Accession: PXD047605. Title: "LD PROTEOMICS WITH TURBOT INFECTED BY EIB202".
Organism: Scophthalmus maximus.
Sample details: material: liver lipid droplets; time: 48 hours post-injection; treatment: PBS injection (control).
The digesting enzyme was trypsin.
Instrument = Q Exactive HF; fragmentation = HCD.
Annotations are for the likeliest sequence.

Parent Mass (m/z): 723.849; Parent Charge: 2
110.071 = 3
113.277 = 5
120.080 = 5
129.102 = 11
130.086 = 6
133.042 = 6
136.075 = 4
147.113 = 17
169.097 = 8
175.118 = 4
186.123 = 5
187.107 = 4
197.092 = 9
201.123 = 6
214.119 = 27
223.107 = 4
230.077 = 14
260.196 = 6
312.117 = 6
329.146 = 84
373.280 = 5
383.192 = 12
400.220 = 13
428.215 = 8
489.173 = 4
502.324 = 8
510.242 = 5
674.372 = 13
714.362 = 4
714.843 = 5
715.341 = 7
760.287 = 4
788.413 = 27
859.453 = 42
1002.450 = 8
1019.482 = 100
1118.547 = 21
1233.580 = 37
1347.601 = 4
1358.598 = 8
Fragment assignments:
mz,ion
129.102,y1-18
130.086,y1-17
133.042,immonium C(cam)
147.113,y1
186.123,a2
197.092,b2-17
214.119,b2
230.077,int ND
260.196,y2
312.117,b3-17
329.146,b3
373.280,y3
400.220,a4
428.215,b4
489.173,int NDVC[+57.0215]
502.324,y4
510.242,y9(2+)
674.372,y6
714.843,precursor-18(2+)
715.341,precursor-17(2+)
788.413,y7
859.453,y8
1002.450,y9-17
1019.482,y9
1118.547,y10
1233.580,y11
1347.601,y12
Peptide call: VNDVC[+57.0215]ANGDELIK
Confidence: confident, 99%
Modifications: carbamidomethylation on C5 | Molecular formula: C59H99N17O23S | Calculated monoisotopic mass: 1445.6820 Da | Matched intensity: 87% | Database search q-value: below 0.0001 | Measured neutral mass: 1445.683 Da | Residues whose order the peaks leave open: G8-D9